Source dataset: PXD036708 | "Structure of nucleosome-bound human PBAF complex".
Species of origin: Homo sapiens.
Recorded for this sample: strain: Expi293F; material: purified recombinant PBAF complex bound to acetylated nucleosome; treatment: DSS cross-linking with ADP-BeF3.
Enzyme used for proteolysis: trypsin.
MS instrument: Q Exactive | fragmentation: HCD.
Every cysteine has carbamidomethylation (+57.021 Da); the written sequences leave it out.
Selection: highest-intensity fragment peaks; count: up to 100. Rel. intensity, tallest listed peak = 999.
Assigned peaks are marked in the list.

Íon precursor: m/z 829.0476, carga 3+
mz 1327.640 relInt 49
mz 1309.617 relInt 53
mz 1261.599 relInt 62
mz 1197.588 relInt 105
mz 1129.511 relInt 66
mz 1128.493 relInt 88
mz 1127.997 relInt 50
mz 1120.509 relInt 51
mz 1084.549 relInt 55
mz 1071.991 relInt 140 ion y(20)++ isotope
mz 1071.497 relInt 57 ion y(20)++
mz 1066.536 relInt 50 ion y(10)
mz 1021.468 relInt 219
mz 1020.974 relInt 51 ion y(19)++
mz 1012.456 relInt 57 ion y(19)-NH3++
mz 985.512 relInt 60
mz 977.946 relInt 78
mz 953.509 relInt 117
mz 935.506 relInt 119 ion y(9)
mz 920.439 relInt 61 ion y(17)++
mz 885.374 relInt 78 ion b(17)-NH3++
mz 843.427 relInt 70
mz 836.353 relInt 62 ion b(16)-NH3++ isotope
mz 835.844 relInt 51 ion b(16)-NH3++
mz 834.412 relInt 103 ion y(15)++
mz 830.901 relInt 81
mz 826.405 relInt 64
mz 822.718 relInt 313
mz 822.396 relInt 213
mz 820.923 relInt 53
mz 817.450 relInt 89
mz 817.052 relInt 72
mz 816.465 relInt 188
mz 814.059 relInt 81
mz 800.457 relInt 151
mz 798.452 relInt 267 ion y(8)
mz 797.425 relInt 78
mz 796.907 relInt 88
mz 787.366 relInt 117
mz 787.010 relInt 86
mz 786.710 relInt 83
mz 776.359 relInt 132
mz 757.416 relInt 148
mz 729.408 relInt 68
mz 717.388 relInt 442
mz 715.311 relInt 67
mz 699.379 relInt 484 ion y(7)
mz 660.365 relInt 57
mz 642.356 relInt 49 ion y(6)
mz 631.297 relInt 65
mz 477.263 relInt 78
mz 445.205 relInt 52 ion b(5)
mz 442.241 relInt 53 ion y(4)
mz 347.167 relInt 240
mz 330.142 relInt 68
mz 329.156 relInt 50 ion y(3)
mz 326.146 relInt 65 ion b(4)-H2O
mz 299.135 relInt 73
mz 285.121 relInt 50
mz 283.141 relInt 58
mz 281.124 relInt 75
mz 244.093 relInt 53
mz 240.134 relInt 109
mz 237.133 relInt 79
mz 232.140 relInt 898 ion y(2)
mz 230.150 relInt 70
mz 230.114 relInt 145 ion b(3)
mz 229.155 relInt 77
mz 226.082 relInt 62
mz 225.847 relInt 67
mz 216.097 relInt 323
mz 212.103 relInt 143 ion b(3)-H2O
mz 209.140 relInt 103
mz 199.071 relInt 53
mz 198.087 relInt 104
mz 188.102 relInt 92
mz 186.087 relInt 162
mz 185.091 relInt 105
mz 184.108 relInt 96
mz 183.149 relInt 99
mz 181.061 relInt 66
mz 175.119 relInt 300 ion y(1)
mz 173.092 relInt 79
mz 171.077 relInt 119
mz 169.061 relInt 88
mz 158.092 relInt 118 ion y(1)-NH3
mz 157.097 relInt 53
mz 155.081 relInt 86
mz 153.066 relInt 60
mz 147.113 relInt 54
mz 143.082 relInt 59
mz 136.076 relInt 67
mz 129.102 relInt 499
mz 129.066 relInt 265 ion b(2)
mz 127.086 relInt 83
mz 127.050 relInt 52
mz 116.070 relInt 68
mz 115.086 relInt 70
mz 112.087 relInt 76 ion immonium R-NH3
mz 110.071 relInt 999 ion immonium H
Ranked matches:
1. GATNTSNGDTKENEMHVGSLLN[Ammonia-loss]GR, probability 75%
Neutral mass: 2484.121 Da